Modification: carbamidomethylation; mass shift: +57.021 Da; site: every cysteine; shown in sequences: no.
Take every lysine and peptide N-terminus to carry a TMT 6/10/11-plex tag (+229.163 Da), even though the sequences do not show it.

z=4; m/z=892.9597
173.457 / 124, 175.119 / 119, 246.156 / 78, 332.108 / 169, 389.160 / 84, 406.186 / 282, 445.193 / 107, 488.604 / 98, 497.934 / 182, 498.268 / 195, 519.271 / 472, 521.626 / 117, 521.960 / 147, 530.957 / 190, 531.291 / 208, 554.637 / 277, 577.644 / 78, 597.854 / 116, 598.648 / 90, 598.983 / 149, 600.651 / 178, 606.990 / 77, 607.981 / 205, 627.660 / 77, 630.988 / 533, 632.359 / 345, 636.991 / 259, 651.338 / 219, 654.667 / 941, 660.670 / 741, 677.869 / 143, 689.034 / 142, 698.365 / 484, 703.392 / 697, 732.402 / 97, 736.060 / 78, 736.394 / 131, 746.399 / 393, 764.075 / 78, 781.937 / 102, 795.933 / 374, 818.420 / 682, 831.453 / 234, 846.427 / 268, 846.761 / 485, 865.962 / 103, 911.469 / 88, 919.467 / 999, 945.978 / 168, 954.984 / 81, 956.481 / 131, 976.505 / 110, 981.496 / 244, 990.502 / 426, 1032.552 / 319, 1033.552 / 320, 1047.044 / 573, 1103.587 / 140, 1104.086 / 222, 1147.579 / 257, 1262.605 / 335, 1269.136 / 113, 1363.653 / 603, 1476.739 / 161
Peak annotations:
| m/z | ion |
|---|---|
| 175.119 | y1 |
| 246.156 | y2 |
| 332.108 | internal TDD |
| 389.160 | y3-17 |
| 406.186 | y3 |
| 445.193 | internal ITDD |
| 497.934 | b8^3+ |
| 498.268 | b8^3+ isotope |
| 519.271 | y4 |
| 530.957 | b9^3+ |
| 531.291 | b9^3+ isotope |
| 554.637 | b10^3+ |
| 597.854 | b6^2+ |
| 607.981 | b11^3+ |
| 632.359 | y5 |
| 636.991 | b12^3+ |
| 660.670 | b13^3+ |
| 677.869 | b7^2+ |
| 698.365 | b14^3+ |
| 703.392 | y6 |
| 736.060 | b15^3+ |
| 736.394 | b15^3+ isotope |
| 746.399 | b8^2+ |
| 795.933 | b9^2+ |
| 818.420 | y7 |
| 831.453 | b10^2+ |
| 846.427 | b18^3+ |
| 846.761 | b18^3+ isotope |
| 911.469 | b11^2+ |
| 919.467 | y8 |
| 945.978 | b12-18^2+ |
| 954.984 | b12^2+ |
| 981.496 | b13-18^2+ |
| 990.502 | b13^2+ |
| 1032.552 | y9 |
| 1033.552 | y9 isotope |
| 1047.044 | b14^2+ |
| 1103.587 | b15^2+ |
| 1104.086 | b15^2+ isotope |
| 1147.579 | y10 |
| 1262.605 | y11 |
| 1269.136 | b18^2+ |
| 1363.653 | y12 |
| 1476.739 | y13 |
Interpretation: LKENNHCHVACSALITDDLTDAIICAR 99%
PTMs: only the fixed ones
Molecular formula: C144[13C]8H252N42[15N]2O48S3
Monoisotopic mass: 3567.8002 Da
Precursor error: +2.7 ppm
Explained intensity: 78%
Cleavages seen: 21 of 26
From protein: Lysozyme-like protein 1 (LYZL1, Q6UWQ5)
Species: Homo sapiens
Stretches of unproven order: L1-H6

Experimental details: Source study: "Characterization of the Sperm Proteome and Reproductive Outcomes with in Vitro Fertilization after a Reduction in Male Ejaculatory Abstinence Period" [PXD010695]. The sample material stems from Homo sapiens. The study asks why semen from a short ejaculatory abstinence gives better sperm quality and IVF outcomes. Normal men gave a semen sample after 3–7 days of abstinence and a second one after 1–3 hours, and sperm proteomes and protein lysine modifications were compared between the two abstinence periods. Experimental condition: material: sperm from semen; clinical group: normal. The protein sample was treated with trypsin for digestion. Fragment spectra were generated by HCD and measured on Orbitrap Fusion.